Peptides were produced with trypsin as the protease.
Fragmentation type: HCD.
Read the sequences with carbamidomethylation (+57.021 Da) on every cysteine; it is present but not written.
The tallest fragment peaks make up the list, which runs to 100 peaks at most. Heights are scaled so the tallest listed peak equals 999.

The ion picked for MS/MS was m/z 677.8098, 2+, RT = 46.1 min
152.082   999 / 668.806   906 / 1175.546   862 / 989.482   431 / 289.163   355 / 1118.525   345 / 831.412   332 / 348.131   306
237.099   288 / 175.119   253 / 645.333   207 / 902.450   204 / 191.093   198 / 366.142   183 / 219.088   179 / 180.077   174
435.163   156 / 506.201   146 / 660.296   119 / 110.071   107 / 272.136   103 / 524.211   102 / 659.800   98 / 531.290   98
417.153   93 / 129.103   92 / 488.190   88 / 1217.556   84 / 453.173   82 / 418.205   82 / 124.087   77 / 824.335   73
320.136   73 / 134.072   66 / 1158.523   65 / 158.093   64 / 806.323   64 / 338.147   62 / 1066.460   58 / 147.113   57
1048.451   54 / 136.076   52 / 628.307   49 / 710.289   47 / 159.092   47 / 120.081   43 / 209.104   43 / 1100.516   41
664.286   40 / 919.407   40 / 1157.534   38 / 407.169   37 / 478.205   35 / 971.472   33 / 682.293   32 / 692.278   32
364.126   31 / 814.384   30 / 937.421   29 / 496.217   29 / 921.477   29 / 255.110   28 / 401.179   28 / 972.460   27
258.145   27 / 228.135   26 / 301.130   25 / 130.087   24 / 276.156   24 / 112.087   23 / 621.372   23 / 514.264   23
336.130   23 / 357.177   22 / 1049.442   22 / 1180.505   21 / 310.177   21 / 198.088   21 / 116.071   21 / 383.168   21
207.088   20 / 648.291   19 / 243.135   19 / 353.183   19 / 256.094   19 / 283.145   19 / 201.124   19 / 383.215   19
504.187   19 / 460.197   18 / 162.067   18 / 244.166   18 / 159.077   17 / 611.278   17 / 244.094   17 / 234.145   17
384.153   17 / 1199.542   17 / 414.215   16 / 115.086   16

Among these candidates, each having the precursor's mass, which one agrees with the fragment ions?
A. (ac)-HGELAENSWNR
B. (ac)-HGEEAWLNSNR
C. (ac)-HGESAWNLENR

It is C, (ac)-HGESAWNLENR. Match counts for b and y ions: 10 for A, 10 for B and 20 for C.

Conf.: high, 99%
Peak labels:
imm(H): 110.07
imm(R-NH3): 112.09
a1+: 152.08
y1-NH3+: 158.09
internal SA: 159.08
imm(W): 159.09
y1+: 175.12
b1+: 180.08
a2+: 209.10
b2-H2O+: 219.09
internal NL: 228.14
b2+: 237.10
internal LE: 243.14
internal EN: 244.09
y2-NH3+: 272.14
y2+: 289.16
internal WN: 301.13
a3+: 338.15
b3-H2O+: 348.13
internal NLE: 357.18
b3+: 366.14
y3-NH3+: 401.18
internal WNL: 414.22
y3+: 418.21
b4-H2O+: 435.16
b4+: 453.17
a5+: 496.22
b5-H2O+: 506.20
y4-NH3+: 514.26
b5+: 524.21
y4+: 531.29
y5-NH3+: 628.31
y5+: 645.33
p-H2O++: 668.81
a6+: 682.29
b6-H2O+: 692.28
b6+: 710.29
b7-H2O+: 806.32
y6-NH3+: 814.38
b7+: 824.34
y6+: 831.41
y7+: 902.45
b8-H2O+: 919.41
b8+: 937.42
y8-H2O+: 971.47
y8-NH3+: 972.46
y8+: 989.48
b9-H2O+: 1048.45
b9-NH3+: 1049.44
b9+: 1066.46
y9-H2O+: 1100.52
y9+: 1118.53
y10-H2O+: 1157.53
y10-NH3+: 1158.52
y10+: 1175.55
b10+: 1180.51